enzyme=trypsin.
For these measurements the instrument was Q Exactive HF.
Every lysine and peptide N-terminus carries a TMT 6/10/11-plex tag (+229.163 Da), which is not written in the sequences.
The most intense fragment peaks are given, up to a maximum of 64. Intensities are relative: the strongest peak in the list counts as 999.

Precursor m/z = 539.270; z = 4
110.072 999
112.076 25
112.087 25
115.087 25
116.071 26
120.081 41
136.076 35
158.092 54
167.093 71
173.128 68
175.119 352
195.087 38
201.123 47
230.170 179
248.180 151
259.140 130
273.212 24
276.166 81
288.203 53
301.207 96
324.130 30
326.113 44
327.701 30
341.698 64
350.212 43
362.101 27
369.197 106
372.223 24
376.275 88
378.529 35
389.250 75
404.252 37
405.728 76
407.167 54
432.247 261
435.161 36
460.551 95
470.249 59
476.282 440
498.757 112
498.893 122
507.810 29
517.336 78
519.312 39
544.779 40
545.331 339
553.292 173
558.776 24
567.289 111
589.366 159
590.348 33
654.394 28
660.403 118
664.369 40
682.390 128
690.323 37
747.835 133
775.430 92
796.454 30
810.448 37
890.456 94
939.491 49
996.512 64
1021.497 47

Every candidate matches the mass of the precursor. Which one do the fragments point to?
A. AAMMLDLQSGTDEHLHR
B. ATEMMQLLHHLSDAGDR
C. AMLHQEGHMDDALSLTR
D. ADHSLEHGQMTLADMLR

AMLHQEGHMDDALSLTR, option C. Totals of matched b and y ions: 2 for A, 2 for B, 26 for C and 4 for D.

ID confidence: 0.99
Peaks accounted for: 110.072: imm. H | 112.087: imm. R-NH3 | 158.092: y1-NH3 | 167.093: internal GH-CO | 173.128: internal LS-CO | 175.119: y1 | 195.087: internal GH | 201.123: internal LS | 230.170: whole tag | 259.140: y2-NH3 | 273.212: a1 | 276.166: y2 | 301.207: b1 | 324.130: internal EGH | 341.698: b4++ | 362.101: internal MDD | 372.223: y3-NH3 | 378.529: b8+++ | 389.250: y3 | 404.252: a2 | 405.728: b5++ | 432.247: b2 | 460.551: b10+++ | 470.249: b6++ | 476.282: y4 | 498.757: b7++ | 498.893: b11+++ | 517.336: a3 | 545.331: b3 | 558.776: b8-NH3++ | 567.289: b8++ | 589.366: y5 | 654.394: a4 | 660.403: y6 | 682.390: b4 | 690.323: b10++ | 747.835: b11++ | 775.430: y7 | 810.448: b5 | 890.456: y8 | 939.491: b6 | 996.512: b7 | 1021.497: y9